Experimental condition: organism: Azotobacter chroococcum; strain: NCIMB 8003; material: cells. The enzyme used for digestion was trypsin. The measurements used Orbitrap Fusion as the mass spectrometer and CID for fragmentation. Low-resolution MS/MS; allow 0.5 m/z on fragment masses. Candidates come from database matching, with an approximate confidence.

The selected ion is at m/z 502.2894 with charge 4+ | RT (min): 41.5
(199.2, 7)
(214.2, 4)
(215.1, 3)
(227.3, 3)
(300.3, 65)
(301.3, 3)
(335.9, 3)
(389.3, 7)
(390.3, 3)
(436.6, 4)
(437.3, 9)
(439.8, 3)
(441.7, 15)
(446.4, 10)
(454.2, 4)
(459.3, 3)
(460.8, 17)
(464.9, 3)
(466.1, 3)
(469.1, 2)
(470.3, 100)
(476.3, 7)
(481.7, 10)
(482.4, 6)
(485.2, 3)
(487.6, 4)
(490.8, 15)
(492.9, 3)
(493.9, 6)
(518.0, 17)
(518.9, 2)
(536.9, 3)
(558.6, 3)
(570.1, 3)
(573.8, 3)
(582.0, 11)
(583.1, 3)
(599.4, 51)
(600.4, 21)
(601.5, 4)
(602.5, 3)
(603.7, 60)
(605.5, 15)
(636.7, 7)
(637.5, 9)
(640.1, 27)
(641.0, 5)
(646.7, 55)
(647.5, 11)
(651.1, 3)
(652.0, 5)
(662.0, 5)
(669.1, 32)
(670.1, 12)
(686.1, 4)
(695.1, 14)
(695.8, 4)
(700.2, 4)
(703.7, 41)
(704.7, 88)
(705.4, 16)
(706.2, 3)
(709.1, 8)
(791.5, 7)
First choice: VVNQELHKGAPYAPLLEK
Probability correct: 98%
PTMs: none
Chemical formula: C92H148N24O26
Share of listed intensity explained: 50%
Bond coverage: 4 of 17
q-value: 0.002
Residues whose order the peaks leave open: N3-Y12, P14-L15, L16-K18
Ions assigned: 389.3 [y3+]; 599.4 [y5+]; 300.3 [y5++]; 603.7 [y16+++]; 199.2 [b2+]; 669.1 [b12++]; 446.4 [b12+++]; 704.7 [b13++]; 470.3 [b13+++]; 600.4 [y5+ isotope]